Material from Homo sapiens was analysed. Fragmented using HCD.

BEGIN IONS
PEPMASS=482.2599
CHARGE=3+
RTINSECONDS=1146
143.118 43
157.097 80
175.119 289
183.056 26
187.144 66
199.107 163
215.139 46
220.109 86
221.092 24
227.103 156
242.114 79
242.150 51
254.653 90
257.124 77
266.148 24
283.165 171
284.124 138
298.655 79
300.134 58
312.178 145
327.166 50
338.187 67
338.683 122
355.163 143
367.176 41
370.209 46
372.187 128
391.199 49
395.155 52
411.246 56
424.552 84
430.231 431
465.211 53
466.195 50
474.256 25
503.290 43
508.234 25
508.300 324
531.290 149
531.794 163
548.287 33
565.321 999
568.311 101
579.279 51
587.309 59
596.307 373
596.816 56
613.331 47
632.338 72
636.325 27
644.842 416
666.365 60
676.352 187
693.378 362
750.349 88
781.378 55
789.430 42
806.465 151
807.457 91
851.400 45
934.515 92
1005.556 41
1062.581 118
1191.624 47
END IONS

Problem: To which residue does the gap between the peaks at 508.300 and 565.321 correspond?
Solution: The match is glycine (G): gap 57.021, residue mass 57.021.

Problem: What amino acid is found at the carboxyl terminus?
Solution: The residue is arginine (R).

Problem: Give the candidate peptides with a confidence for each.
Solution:
- GVPEGAQLQGPVHR, probability 0.99

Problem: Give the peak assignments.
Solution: y5 at 565.321; y12^3+ at 430.231; y12^2+ at 644.842; PEGAQL internal at 596.307; y6 at 693.378; y4 at 508.300; y1 at 175.119; y6-NH3 at 676.352; y5^2+ at 283.165; PE-CO internal at 199.107; y10^2+ at 531.794; PE internal at 227.103; y7 at 806.465; y2 at 312.178; PEGA internal at 355.163; PEG internal at 284.124; y6-NH3^2+ at 338.683; y10 at 1062.581; y8 at 934.515; y4^2+ at 254.653; b2 at 157.097; GAQ internal at 257.124; y11-H2O^2+ at 587.309; y3 at 411.246; QL internal at 242.150; y11 at 1191.624; QLQ internal at 370.209; y7-NH3 at 789.430; y9 at 1005.556; y12-NH3^2+ at 636.325